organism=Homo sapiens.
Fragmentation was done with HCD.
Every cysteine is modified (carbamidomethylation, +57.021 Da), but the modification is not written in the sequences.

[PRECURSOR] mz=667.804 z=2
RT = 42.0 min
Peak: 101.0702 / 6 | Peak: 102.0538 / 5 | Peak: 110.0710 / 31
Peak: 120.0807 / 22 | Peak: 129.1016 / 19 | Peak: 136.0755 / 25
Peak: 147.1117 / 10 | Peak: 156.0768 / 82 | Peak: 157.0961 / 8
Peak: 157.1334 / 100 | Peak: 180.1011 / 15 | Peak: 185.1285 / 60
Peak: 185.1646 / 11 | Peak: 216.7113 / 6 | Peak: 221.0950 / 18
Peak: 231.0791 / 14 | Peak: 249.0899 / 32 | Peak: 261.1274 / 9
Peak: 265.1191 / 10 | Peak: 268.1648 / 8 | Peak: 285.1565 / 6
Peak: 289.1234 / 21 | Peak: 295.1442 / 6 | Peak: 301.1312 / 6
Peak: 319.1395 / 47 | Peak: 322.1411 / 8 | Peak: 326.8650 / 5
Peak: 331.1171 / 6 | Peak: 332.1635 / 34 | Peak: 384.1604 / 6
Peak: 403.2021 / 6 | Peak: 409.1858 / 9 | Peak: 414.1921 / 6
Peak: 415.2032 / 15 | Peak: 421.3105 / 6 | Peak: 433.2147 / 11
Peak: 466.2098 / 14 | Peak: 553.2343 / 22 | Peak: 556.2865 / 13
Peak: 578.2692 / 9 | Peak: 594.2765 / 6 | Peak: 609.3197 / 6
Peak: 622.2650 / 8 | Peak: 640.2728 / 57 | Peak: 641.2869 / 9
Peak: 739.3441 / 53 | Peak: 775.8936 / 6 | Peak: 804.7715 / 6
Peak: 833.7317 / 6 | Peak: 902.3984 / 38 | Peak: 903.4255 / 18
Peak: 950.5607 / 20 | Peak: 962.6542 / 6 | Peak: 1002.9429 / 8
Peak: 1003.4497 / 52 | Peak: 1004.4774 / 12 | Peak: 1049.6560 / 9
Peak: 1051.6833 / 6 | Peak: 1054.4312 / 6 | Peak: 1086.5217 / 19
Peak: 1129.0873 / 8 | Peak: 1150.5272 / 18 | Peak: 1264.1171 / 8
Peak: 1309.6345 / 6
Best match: AIM(+15.99)TYVSSFYH 0.90
Mods: oxidation on M3
Explained intensity: 69%
Bond coverage: 9 of 10
Peak labels: 110.0710 Imm-H, 120.0807 Imm-F, 136.0755 Imm-Y, 156.0768 y1, 157.1334 a2, 185.1285 b2, 221.0950 int M(+15.99)T-CO, 231.0791 int M(+15.99)T-H2O, 249.0899 int M(+15.99)T, 261.1274 int IM(+15.99), 265.1191 int TY, 268.1648 b3-CH4SO, 301.1312 y2-H2O, 319.1395 y2, 322.1411 int SSF, 332.1635 b3, 415.2032 b4-H2O, 433.2147 b4, 466.2098 y3, 553.2343 y4, 578.2692 b5-H2O, 622.2650 y5-H2O, 640.2728 y5, 739.3441 y6, 902.3984 y7, 1003.4497 y8